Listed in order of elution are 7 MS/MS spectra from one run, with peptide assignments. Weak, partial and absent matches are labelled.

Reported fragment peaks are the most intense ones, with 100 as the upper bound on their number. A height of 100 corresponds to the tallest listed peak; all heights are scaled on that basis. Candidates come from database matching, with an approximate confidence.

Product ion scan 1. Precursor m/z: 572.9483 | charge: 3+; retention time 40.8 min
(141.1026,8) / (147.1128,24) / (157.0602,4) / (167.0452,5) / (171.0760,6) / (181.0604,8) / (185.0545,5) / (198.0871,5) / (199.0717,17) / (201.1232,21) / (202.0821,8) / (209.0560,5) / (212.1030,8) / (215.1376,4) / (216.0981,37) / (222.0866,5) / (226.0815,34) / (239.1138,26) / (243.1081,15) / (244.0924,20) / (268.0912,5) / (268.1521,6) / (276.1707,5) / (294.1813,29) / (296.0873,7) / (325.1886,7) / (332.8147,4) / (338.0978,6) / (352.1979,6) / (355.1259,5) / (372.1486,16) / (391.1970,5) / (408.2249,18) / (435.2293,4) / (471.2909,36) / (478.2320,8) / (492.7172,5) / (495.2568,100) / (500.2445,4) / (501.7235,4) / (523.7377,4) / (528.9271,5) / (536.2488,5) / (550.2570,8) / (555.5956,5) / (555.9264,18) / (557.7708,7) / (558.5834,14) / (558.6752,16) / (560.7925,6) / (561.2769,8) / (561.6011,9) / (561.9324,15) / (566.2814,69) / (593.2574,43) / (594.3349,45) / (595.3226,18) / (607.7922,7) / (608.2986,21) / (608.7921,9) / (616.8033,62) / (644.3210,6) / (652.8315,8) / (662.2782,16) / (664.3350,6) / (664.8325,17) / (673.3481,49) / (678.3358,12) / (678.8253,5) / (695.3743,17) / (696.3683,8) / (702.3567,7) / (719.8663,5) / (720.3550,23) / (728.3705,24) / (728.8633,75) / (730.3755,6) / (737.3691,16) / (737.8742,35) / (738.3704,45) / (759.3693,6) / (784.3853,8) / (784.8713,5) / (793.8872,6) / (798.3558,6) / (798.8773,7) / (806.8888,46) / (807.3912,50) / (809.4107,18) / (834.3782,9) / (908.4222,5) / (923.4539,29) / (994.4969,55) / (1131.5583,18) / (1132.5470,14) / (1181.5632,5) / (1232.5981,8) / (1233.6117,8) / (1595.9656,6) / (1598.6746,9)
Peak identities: 147.1128 -> y1, 198.0871 -> internal NT-H2O, 201.1232 -> internal TV, 202.0821 -> internal SN, 215.1376 -> internal IT, 216.0981 -> internal NT, 226.0815 -> b2-NH3, 239.1138 -> internal TH, 243.1081 -> b2, 276.1707 -> y2-H2O, 294.1813 -> y2, 352.1979 -> internal ITH, 355.1259 -> b3-NH3, 372.1486 -> b3, 391.1970 -> y3-NH3, 408.2249 -> y3, 478.2320 -> y4-NH3, 495.2568 -> y4, 557.7708 -> y10-NH3(2+), 566.2814 -> y10(2+), 594.3349 -> y5, 607.7922 -> y11-H2O(2+), 608.2986 -> y11-NH3(2+), 616.8033 -> y11(2+), 664.3350 -> y12-H2O(2+), 664.8325 -> y12-NH3(2+), 673.3481 -> y12(2+), 678.3358 -> y6-NH3, 695.3743 -> y6, 728.8633 -> y13-H2O(2+), 737.8742 -> y13(2+), 738.3704 -> y13(2+)+i, 809.4107 -> y7, 908.4222 -> b8, 923.4539 -> y8, 994.4969 -> y9, 1131.5583 -> y10, 1232.5981 -> y11, 1233.6117 -> y11+i
Suggested sequence: NQQ[Deamidated]ITHANNTVSNFK (confidence 80%); or NQ[Deamidated]QITHANNTVSNFK (confidence 15%); or N[Deamidated]QQITHANNTVSNFK (confidence 5%)
Same sequence; the site is what is uncertain.

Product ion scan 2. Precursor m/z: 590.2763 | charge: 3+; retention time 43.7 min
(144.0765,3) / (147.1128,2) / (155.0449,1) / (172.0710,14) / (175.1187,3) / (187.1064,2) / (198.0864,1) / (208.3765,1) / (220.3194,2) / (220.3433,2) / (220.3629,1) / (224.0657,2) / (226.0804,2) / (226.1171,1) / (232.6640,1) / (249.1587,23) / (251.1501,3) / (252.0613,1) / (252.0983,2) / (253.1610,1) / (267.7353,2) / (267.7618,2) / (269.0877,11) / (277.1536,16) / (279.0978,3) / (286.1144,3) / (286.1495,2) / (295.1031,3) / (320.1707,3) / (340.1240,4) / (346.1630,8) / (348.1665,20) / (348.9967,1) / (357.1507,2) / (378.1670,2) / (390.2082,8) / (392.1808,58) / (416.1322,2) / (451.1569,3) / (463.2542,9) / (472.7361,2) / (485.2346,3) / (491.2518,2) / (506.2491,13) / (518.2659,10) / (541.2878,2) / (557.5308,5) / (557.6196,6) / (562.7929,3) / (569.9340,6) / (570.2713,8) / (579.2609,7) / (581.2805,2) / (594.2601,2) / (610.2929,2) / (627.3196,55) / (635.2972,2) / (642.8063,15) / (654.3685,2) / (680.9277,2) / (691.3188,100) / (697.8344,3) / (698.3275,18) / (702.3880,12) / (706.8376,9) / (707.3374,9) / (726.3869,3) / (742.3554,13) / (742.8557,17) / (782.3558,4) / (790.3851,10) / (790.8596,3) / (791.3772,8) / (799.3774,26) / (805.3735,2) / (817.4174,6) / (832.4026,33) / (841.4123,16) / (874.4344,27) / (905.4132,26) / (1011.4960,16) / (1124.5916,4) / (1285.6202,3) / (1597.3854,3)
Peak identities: 144.0765 -> a1, 172.0710 -> b1, 175.1187 -> y1, 269.0877 -> b2-NH3, 286.1144 -> b2, 286.1495 -> y2-NH3, 340.1240 -> b3-NH3, 357.1507 -> b3, 390.2082 -> y3, 506.2491 -> y9(2+), 518.2659 -> y4, 562.7929 -> y10(2+), 642.8063 -> y11(2+), 697.8344 -> y12-H2O(2+), 698.3275 -> y12-NH3(2+), 702.3880 -> y6, 706.8376 -> y12(2+), 707.3374 -> y12(2+)+i, 742.3554 -> y13(2+), 742.8557 -> y13(2+)+i, 790.8596 -> y14-NH3(2+), 799.3774 -> y14(2+), 817.4174 -> y7, 874.4344 -> y8, 1011.4960 -> y9
Suggested sequence: [Carbamyl]-QNAQC[Carbamidomethyl]LHGDIAQSQR (confidence 99%)
Elemental formula: C69H113N27O26S
Precursor error: -0.0 ppm

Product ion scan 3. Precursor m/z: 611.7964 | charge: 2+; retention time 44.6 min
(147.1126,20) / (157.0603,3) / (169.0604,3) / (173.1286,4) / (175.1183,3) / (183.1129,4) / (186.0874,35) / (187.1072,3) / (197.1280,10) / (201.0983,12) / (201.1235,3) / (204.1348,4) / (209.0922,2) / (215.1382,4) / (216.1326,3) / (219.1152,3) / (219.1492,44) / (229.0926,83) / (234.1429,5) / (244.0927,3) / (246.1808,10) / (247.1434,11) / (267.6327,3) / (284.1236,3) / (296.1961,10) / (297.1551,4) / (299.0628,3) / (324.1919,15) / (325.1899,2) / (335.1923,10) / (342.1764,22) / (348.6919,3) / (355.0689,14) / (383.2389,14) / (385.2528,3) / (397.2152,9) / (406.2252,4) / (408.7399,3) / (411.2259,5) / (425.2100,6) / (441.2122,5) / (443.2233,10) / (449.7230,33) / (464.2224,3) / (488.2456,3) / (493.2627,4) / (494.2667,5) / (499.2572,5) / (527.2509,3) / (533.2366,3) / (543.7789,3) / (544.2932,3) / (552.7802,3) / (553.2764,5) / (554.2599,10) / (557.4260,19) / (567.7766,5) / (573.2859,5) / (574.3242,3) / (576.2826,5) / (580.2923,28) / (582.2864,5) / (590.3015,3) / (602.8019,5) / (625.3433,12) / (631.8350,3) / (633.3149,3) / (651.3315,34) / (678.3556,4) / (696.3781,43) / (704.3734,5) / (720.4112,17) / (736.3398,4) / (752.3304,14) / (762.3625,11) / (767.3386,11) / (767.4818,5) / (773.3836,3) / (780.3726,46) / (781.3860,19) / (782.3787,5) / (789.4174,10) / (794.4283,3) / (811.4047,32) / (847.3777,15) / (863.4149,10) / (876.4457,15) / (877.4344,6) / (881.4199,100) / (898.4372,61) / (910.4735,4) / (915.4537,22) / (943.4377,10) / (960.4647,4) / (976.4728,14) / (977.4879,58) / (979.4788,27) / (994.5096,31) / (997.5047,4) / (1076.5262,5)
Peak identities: 147.1126 -> y1, 197.1280 -> internal LT-H2O, 201.0983 -> a2, 215.1382 -> internal LT, 216.1326 -> y2-H2O, 229.0926 -> b2, 234.1429 -> y2, 335.1923 -> y3, 342.1764 -> b3, 406.2252 -> y4, 425.2100 -> b4-H2O, 441.2122 -> y9(2+), 443.2233 -> b4, 493.2627 -> y5, 552.7802 -> y11-H2O(2+), 553.2764 -> y11-NH3(2+), 554.2599 -> b5-H2O, 580.2923 -> y6, 633.3149 -> y7-H2O, 651.3315 -> y7, 762.3625 -> y8-H2O, 780.3726 -> y8, 863.4149 -> y9-H2O, 881.4199 -> y9, 994.5096 -> y10
Suggested sequence: [Carbamyl]-GQLTEASSATSK (confidence 99%)
Elemental formula: C48H83N15O22
Precursor error: -4.5 ppm

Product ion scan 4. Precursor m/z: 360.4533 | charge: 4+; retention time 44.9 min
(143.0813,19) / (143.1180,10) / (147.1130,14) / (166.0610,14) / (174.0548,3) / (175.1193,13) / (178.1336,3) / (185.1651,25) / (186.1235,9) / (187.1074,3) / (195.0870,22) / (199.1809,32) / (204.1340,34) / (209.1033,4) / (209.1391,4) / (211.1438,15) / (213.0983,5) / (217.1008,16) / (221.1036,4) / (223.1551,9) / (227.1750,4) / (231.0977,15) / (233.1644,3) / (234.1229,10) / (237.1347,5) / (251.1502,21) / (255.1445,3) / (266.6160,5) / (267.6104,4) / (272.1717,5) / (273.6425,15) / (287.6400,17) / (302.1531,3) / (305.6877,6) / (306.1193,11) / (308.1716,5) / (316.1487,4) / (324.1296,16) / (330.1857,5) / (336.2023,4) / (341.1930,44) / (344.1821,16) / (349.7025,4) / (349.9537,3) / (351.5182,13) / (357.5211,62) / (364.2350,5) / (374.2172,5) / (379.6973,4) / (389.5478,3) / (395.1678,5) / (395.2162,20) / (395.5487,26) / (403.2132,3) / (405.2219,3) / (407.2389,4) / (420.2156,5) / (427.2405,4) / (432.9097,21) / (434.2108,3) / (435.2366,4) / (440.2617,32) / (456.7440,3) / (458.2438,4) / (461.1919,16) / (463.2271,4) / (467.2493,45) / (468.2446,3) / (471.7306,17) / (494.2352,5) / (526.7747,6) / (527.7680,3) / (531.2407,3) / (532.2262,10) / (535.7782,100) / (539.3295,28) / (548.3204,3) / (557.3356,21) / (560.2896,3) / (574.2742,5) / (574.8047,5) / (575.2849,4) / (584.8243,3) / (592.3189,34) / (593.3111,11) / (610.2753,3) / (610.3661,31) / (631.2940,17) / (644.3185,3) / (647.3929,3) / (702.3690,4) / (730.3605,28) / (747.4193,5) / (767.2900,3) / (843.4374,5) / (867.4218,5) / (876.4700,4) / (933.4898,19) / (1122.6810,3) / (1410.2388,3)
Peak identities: 143.0813 -> b1, 147.1130 -> y1, 186.1235 -> y2-H2O, 187.1074 -> y2-NH3, 195.0870 -> internal HG, 199.1809 -> internal IL-CO, 204.1340 -> y2, 209.1033 -> internal HA, 209.1391 -> internal VH-CO, 223.1551 -> internal LH-CO, 227.1750 -> internal IL, 237.1347 -> internal VH, 251.1502 -> internal LH, 305.6877 -> y6(2+), 306.1193 -> internal HGE-H2O, 308.1716 -> internal LHG, 324.1296 -> internal HGE, 336.2023 -> internal VVH, 341.1930 -> y3, 357.5211 -> y10(3+), 364.2350 -> internal ILH, 374.2172 -> y7(2+), 395.1678 -> internal GEHA, 395.2162 -> y11(3+), 395.5487 -> y11(3+)+i, 407.2389 -> internal HAVV, 432.9097 -> y12(3+), 440.2617 -> y4, 458.2438 -> y9-H2O(2+), 461.1919 -> internal HGEH, 467.2493 -> y9(2+), 526.7747 -> y10-H2O(2+), 535.7782 -> y10(2+), 539.3295 -> y5, 592.3189 -> y11(2+), 610.3661 -> y6, 747.4193 -> y7, 876.4700 -> y8, 933.4898 -> y9
Suggested sequence: [Carbamyl]-VILHGEHAVVHGK (confidence 99%)
Elemental formula: C64H103N21O17
Precursor error: +0.0 ppm

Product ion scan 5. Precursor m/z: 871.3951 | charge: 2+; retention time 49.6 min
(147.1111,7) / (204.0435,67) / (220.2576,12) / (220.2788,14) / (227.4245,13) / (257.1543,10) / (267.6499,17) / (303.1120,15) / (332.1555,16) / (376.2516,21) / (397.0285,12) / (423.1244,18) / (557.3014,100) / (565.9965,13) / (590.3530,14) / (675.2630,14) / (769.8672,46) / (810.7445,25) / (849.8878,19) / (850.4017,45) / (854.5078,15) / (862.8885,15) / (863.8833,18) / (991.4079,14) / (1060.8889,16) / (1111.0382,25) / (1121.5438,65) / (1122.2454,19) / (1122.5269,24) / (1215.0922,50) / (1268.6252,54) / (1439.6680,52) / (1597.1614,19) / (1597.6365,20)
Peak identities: 147.1111 -> y1, 204.0435 -> b1, 303.1120 -> b2, 376.2516 -> y3, 590.3530 -> y5, 769.8672 -> y15(2+), 862.8885 -> precursor-NH3(2+), 1121.5438 -> y11, 1268.6252 -> y12, 1439.6680 -> y14
Suggested sequence: [Carbamyl]-C[Carbamidomethyl]VGNFGNSSGEVDTKK (confidence 90%)
Elemental formula: C70H112N22O28S
Precursor error: +1.1 ppm

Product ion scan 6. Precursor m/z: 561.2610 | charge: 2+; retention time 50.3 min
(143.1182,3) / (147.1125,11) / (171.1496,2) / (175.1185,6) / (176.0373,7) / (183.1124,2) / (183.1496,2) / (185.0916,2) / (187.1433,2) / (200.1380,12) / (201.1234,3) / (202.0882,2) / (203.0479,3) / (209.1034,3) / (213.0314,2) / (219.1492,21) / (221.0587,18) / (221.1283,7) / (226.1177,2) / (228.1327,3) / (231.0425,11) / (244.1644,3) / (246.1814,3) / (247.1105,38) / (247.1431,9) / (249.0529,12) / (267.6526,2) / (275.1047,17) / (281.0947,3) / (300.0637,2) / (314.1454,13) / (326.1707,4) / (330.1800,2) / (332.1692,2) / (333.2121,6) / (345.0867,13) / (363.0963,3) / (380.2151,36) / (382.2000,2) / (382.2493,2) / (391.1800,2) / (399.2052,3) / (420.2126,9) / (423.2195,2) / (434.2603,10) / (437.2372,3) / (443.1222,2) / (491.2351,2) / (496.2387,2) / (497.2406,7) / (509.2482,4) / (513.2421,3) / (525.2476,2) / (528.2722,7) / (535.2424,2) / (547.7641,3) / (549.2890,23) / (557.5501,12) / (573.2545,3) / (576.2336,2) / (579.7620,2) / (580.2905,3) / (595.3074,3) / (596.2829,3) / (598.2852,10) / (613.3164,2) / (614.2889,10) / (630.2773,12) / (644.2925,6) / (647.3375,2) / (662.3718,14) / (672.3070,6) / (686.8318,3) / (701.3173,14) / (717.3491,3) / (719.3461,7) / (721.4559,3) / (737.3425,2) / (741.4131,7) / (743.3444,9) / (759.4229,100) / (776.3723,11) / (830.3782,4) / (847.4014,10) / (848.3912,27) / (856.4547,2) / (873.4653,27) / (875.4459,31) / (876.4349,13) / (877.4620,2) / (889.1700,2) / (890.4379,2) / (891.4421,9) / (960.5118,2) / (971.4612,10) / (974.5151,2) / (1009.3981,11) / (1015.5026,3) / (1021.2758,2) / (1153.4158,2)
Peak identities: 147.1125 -> y1, 246.1814 -> y2, 326.1707 -> internal N[Deamidated]PL, 333.2121 -> y3, 345.0867 -> b3-H2O, 363.0963 -> b3, 380.2151 -> y7(2+), 434.2603 -> y4, 443.1222 -> b4-NH3, 549.2890 -> y5, 613.3164 -> internal PLDTSV, 662.3718 -> y6, 741.4131 -> y7-H2O, 759.4229 -> y7
Suggested sequence: C[Carbamidomethyl]SN[Deamidated]PLDTSVK (confidence 99%)
Elemental formula: C45H76N12O19S
Precursor error: +0.4 ppm

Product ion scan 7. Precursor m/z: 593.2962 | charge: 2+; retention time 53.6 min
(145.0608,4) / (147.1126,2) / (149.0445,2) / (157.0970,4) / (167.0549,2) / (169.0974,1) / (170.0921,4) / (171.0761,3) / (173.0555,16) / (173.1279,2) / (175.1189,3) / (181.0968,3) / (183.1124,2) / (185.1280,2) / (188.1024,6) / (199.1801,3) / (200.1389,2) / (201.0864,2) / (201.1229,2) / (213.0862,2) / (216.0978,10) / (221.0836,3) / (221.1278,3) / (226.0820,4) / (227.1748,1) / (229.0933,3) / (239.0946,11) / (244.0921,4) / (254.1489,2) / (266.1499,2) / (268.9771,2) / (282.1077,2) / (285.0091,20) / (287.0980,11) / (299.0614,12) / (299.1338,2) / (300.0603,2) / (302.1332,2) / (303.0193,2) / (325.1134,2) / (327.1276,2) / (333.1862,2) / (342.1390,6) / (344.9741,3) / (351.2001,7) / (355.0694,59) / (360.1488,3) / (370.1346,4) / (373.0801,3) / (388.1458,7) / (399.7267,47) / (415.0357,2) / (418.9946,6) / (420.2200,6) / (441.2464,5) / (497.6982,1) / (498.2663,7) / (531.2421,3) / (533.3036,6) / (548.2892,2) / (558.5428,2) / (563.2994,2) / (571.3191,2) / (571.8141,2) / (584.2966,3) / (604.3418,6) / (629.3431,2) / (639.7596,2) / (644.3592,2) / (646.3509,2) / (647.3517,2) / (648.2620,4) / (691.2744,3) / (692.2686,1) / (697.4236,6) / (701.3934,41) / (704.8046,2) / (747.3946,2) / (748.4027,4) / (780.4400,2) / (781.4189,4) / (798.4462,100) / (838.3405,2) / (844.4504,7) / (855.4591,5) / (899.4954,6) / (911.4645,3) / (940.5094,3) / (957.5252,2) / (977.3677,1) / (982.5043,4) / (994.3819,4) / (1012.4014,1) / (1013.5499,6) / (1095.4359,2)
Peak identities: 145.0608 -> a1, 169.0974 -> internal PA, 173.0555 -> b1, 173.1279 -> internal LS-CO, 175.1189 -> y1, 183.1124 -> internal LS-H2O, 185.1280 -> internal AL, 188.1024 -> internal NT-CO, 201.1229 -> internal LS, 216.0978 -> internal NT, 266.1499 -> internal PPA, 287.0980 -> b2, 333.1862 -> y3, 351.2001 -> y7(2+), 360.1488 -> a3, 370.1346 -> b3-H2O, 388.1458 -> b3, 399.7267 -> y8(2+), 420.2200 -> y4, 441.2464 -> y9-H2O(2+), 498.2663 -> y10-H2O(2+), 533.3036 -> y5, 584.2966 -> precursor-H2O(2+), 604.3418 -> y6, 701.3934 -> y7, 780.4400 -> y8-H2O, 781.4189 -> y8-NH3, 798.4462 -> y8, 899.4954 -> y9
Suggested sequence: [Carbamyl]-ENTPPALSGTR (confidence 99%)
Elemental formula: C48H80N16O19
Precursor error: -0.6 ppm

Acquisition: In terms of species, the sample is from Homo sapiens. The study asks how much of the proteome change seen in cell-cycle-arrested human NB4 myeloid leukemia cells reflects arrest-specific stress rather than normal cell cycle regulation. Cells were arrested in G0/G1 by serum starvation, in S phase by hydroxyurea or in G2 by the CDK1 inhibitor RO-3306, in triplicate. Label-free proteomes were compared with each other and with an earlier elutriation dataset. The proteins were cleaved with trypsin. MS2 fragmentation method: HCD.